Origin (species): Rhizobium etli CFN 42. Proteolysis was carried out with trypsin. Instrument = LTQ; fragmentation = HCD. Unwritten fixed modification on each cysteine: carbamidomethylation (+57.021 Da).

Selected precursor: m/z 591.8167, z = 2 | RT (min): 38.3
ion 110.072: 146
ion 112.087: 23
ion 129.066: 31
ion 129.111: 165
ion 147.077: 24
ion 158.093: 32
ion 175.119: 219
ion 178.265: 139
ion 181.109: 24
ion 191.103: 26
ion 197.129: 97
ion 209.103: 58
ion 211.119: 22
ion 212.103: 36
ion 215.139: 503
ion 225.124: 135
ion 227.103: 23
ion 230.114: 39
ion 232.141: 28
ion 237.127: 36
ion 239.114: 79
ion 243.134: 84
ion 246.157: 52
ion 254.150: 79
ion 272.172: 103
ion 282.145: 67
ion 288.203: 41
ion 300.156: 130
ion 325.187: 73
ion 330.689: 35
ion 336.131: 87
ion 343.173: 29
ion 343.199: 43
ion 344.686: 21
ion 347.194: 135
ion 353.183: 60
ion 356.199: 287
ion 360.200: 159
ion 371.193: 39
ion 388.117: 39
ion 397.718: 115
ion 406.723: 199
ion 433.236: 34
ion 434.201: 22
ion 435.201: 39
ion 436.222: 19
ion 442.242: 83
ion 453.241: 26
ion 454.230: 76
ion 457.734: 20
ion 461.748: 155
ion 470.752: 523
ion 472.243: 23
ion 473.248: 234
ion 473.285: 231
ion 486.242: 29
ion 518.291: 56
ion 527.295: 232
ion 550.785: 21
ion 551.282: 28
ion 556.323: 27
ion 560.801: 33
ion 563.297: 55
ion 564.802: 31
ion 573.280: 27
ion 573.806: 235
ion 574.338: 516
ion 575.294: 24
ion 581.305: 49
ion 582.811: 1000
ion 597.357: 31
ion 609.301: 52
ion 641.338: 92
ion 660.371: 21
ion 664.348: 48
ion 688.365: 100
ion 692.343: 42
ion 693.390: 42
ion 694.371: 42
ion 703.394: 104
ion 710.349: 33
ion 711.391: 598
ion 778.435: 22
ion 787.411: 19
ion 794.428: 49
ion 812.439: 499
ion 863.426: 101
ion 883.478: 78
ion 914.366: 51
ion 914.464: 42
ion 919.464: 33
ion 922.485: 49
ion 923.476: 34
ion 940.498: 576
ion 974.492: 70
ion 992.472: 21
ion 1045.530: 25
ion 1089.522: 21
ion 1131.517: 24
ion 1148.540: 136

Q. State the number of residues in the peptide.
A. 11 residues.

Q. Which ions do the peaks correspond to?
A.
- 582.811: parent-H2O(2+)
- 711.391: y6
- 940.498: y9
- 470.752: y9(2+)
- 215.139: a2
- 812.439: y7
- 356.199: y6(2+)
- 527.295: y10(2+)
- 473.285: y4
- 175.119: y1
- 406.723: y7(2+)
- 360.200: y3
- 461.748: y9-H2O(2+)
- 110.072: Imm-H
- 225.124: b2-H2O
- 347.194: y6-H2O(2+)
- 300.156: b3
- 397.718: y7-H2O(2+)
- 243.134: b2
- 442.242: y8(2+)
- 239.114: TH internal
- 883.478: y8
- 454.230: b5-H2O
- 282.145: b3-H2O
- 353.183: b4-H2O
- 518.291: y10-H2O(2+)
- 609.301: b6
- 246.157: y2
- 922.485: y9-H2O
- 794.428: y7-H2O
- 581.305: a6
- 343.199: a4
- 694.371: y6-NH3
- 692.343: b7-H2O
- 371.193: b4
- 230.114: GAT internal
- 212.103: GAT-H2O internal
- 433.236: y8-H2O(2+)
- 923.476: y9-NH3
- 919.464: b9-H2O
- 710.349: b7
- 158.093: y1-NH3
- 129.066: GA internal
- 343.173: y3-NH3
- 556.323: y5-H2O
- 472.243: b5
- 112.087: Imm-R-NH3
- 211.119: TH-CO internal

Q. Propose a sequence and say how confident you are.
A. ELGATHTINAR (prob. 99%)

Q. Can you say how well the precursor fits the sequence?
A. Taking 591.8149 as the calculated m/z, the error equals +3.0 ppm.